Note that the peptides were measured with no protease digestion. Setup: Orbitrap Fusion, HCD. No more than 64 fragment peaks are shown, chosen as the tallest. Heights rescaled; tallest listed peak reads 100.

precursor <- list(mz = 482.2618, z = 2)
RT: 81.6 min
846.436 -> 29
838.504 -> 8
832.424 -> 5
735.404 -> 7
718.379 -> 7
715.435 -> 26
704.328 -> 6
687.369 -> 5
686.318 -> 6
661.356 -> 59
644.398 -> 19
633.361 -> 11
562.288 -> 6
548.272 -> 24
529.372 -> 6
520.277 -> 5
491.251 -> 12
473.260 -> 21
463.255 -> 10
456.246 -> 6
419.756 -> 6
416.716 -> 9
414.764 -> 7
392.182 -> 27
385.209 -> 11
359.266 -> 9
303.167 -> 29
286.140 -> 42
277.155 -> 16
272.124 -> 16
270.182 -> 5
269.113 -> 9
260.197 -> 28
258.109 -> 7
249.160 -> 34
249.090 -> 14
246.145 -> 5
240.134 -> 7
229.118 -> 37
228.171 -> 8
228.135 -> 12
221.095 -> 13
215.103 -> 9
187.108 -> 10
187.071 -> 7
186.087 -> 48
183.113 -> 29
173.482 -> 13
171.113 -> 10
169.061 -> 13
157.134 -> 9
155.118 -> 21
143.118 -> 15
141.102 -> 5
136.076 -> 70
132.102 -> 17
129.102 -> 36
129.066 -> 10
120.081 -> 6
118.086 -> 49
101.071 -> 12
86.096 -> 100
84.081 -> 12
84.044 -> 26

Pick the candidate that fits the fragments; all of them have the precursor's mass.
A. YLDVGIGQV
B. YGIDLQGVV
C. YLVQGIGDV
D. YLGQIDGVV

A.

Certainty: 0.99
Ions assigned: 84.044 = imm. Q-17, 86.096 = imm. L/I, 101.071 = imm. Q, 118.086 = y1, 136.076 = imm. Y, 143.118 = int(GI-28), 171.113 = int(GI), 186.087 = int(GQ), 187.108 = int(DV-28), 215.103 = int(DV), 228.135 = y2-18, 229.118 = y2-17, 246.145 = y2, 249.160 = a2, 270.182 = int(VGI), 272.124 = int(DVG), 277.155 = b2, 286.140 = y3-17, 303.167 = y3, 385.209 = int(LDVG), 392.182 = b3, 456.246 = y5-17, 463.255 = a4, 473.260 = p-18^2+, 491.251 = b4, 520.277 = a5, 548.272 = b5, 633.361 = a6, 661.356 = b6, 687.369 = y7, 718.379 = b7, 846.436 = b8